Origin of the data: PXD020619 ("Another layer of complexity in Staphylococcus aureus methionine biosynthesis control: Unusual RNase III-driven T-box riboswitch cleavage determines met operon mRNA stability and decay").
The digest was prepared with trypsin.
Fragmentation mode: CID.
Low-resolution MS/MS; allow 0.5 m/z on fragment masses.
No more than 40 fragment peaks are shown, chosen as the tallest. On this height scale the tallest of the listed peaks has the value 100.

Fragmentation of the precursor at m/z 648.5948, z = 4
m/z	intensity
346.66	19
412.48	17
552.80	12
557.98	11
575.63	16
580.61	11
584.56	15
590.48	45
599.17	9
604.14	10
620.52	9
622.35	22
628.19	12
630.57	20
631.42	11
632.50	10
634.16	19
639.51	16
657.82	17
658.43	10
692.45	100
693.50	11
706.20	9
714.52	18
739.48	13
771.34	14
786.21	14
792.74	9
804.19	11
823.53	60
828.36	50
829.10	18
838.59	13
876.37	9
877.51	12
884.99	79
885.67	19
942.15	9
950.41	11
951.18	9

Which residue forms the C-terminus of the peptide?
It is lysine (K).

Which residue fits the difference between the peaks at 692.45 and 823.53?
The difference is 131.08, which corresponds to methionine (M), residue mass 131.04.

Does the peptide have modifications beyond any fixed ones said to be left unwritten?
Yes, specifically a heavy SILAC label on R3 and a heavy SILAC label on K23.

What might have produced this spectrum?
SGR(+10)DALEVFEEAINNIMPVLEVK(+8)
Assignment confidence: 99%

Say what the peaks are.
- 692.45: y6
- 884.99: b16++
- 823.53: y7
- 828.36: b15++
- 622.35: b11++
- 714.52: b13++
- 412.48: y7++
- 657.82: b12++
- 639.51: y11++
- 771.34: b14++
- 739.48: b7 or y13++
- 838.59: b8
- 877.51: y15++
- 693.50: y6 isotope
- 557.98: b10++
- 950.41: b17++
- 804.19: y14++